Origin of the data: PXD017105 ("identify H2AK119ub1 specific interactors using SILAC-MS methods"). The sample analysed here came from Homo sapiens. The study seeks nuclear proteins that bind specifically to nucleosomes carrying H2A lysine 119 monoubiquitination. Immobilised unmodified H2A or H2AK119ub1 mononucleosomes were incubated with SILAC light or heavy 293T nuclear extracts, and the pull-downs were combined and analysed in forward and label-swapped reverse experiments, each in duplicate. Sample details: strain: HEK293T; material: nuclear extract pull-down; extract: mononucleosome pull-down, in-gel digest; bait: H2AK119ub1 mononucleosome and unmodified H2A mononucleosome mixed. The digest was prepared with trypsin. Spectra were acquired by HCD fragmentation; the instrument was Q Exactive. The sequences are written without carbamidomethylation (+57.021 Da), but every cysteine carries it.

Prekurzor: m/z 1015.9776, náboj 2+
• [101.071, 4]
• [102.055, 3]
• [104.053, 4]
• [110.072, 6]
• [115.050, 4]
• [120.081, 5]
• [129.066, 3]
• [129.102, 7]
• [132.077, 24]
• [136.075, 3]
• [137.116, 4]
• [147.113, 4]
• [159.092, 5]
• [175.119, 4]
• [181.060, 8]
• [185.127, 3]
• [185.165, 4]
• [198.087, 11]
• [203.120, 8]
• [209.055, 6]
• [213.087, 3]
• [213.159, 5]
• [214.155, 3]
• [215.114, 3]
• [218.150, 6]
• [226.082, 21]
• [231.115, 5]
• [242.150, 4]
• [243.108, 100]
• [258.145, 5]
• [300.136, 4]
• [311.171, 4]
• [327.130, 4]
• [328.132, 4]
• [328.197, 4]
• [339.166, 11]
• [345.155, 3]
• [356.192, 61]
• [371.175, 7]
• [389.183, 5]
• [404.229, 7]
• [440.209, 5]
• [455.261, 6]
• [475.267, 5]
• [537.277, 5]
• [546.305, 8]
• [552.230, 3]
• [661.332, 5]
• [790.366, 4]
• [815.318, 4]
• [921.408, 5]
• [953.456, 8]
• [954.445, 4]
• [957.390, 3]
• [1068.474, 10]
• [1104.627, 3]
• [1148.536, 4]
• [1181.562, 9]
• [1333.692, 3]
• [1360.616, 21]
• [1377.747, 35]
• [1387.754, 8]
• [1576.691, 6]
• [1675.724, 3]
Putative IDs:
  NQIVTDPDNLMEDAAWAK, 99%
PTMs: none; Error: -0.4 ppm; Cleavages seen: 13 of 17; From protein: Myb/SANT-like DNA-binding domain-containing protein 7 (MSANTD7, A0A1W2PQ72); Protein positions: 102-119; Organism: Homo sapiens; Order not shown by the fragments: N1-Q2, T5-D6, P7-D8, N9-L10
Peak labels: 101.071 imm(Q); 102.055 imm(E); 104.053 imm(M); 129.102 y1-H2O; 147.113 y1; 159.092 imm(W); 185.165 int(IV-CO); 213.087 int(DP); 213.159 int(IV); 214.155 int(QI-CO); 215.114 a2; 218.150 y2; 226.082 b2-NH3; 242.150 int(QI); 243.108 b2; 327.130 int(PDN); 328.197 a3; 339.166 b3-NH3; 356.192 b3; 404.229 y3; 455.261 b4; 475.267 y4; 546.305 y5; 661.332 y6; 790.366 y7; 921.408 y8; 1148.536 y10; 1360.616 y12; 1576.691 y14